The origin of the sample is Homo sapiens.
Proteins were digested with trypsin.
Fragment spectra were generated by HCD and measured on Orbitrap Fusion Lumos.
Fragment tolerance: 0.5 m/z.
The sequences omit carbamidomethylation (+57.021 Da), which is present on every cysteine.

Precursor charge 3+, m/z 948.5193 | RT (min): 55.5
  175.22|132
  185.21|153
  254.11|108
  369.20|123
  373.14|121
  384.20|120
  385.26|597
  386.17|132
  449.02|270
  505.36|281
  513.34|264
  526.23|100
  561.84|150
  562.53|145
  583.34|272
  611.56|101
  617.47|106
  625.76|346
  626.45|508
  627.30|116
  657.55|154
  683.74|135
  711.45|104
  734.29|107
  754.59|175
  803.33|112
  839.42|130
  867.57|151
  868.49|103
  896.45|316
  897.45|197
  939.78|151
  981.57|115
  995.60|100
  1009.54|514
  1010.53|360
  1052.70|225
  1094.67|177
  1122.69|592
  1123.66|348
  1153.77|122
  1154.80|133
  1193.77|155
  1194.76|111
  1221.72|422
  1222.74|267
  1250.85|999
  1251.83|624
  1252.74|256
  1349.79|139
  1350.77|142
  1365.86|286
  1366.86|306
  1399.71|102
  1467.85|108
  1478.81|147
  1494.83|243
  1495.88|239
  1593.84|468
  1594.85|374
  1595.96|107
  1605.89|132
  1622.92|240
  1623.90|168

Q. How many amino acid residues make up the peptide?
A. Number of residues: 25.

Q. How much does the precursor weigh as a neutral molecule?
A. It is 2842.536 Da, since (m/z − 1.00728) × 3 gives that value.

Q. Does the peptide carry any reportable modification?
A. No, there is none to report.

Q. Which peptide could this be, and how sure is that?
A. RPDVDQQGLLVQEDPTGQLQLKPLR [0.99]

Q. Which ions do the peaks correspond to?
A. 175.22 -> y1, 385.26 -> y3, 513.34 -> y4, 626.45 -> y5, 754.59 -> y6, 867.57 -> y7, 995.60 -> y8, 1052.70 -> y9, 1153.77 -> y10, 1250.85 -> y11, 1365.86 -> y12, 683.74 -> y12^2+, 1494.83 -> y13, 1622.92 -> y14, 254.11 -> b2, 369.20 -> b3, 185.21 -> b3^2+, 583.34 -> b5, 711.45 -> b6, 839.42 -> b7, 449.02 -> b8^2+, 1009.54 -> b9, 505.36 -> b9^2+, 1122.69 -> b10, 561.84 -> b10^2+, 1221.72 -> b11, 611.56 -> b11^2+, 1349.79 -> b12, 1478.81 -> b13, 1593.84 -> b14, 1605.89 -> y14-17, 981.57 -> a9, 1094.67 -> a10, 896.45 -> b8 or b16^2+, 386.17 -> y3 M+1, 627.30 -> y5 M+1, 1010.53 -> b9 M+1, 1123.66 -> b10 M+1, 1222.74 -> b11 M+1, 1251.83 -> y11 M+1, 1350.77 -> b12 M+1, 1366.86 -> y12 M+1, 1495.88 -> y13 M+1, 1594.85 -> b14 M+1, 1623.90 -> y14 M+1

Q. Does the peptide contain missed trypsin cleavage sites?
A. It has none.

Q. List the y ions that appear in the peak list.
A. y1, y3, y4, y5, y6, y7, y8, y9, y10, y11, y12, y13 and y14.